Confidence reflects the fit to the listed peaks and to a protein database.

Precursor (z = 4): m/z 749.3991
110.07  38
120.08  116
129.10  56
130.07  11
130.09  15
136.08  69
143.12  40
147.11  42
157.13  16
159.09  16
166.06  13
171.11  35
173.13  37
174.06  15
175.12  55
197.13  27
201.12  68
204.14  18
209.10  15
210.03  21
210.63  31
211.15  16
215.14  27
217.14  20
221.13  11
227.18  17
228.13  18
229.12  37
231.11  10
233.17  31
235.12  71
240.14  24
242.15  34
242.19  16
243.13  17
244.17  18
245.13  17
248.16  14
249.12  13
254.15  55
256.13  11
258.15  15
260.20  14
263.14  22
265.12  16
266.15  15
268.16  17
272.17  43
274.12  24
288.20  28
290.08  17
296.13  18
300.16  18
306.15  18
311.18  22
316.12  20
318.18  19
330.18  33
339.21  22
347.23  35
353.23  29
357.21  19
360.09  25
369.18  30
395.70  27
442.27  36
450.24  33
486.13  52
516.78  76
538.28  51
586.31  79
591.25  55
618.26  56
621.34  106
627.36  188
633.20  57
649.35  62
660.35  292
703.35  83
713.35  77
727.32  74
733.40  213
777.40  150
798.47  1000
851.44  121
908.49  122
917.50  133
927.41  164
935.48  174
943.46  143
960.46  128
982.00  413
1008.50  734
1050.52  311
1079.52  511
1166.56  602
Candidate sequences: {"GLASLLKDPHAFVTHLQSAGGFSPTDTVK": 0.90}
Precursor error: +2.1 ppm; Bond coverage: 12 of 28; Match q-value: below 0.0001; Stretches of unproven order: G1-L2, S4-L5, L6-D8, A11-Q17, G20-S23, P24-D26, T27-V28
Peak identities: {"147.11": "y1", "347.23": "y3", "660.35": "y6", "1008.50": "y10", "1079.52": "y11", "1166.56": "y12", "982.00": "y19²⁺", "1050.52": "y20²⁺", "171.11": "b2", "242.15": "b3", "442.27": "b5", "798.47": "b8", "129.10": "y1-H2O", "130.09": "y1-NH3", "311.18": "b4-H2O", "143.12": "a2", "173.13": "internal-SL-CO", "201.12": "internal-SL", "209.10": "internal-HA", "227.18": "internal-LL", "235.12": "internal-PH", "242.19": "internal-LK", "318.18": "internal-AFV", "357.21": "internal-LKD", "110.07": "H immonium", "120.08": "F immonium"}

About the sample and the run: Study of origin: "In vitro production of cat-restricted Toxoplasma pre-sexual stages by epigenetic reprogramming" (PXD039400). The study's record names Homo sapiens and Toxoplasma gondii RH. Sample details: strain: RH AP2XII-1 mAID / AP2XI-2 mAID; material: infected human foreskin fibroblast cells; genotype: AP2XII-1 and AP2XI-2 conditional double knockdown (auxin-inducible degron); treatment: indole-3-acetic acid (AP2 depletion); time: 48 h; medium: DMEM with 10% fetal bovine serum. Enzymatic digestion was performed using trypsin. The instrument was Q Exactive HF.